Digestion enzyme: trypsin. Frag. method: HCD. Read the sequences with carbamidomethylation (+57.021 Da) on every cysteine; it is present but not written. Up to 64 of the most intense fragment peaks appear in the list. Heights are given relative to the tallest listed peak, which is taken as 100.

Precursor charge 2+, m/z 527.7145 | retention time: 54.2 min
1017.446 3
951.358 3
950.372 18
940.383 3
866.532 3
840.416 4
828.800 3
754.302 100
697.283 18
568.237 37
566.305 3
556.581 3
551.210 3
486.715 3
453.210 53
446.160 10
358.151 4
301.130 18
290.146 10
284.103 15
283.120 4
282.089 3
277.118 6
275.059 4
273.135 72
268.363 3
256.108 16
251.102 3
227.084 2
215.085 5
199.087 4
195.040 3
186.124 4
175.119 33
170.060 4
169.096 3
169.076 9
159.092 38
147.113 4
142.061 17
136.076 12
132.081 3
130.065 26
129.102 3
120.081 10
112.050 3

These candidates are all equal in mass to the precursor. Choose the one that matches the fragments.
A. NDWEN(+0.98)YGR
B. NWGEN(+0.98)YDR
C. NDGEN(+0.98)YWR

B, NWGEN(+0.98)YDR.

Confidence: 0.99
What each peak is:
136.08  immonium Y
159.09  immonium W
175.12  y1
273.14  a2
283.12  b2-H2O
284.10  b2-NH3
290.15  y2
301.13  b2
358.15  b3
453.21  y3
551.21  y4-NH3
568.24  y4
697.28  y5
754.30  y6
940.38  y7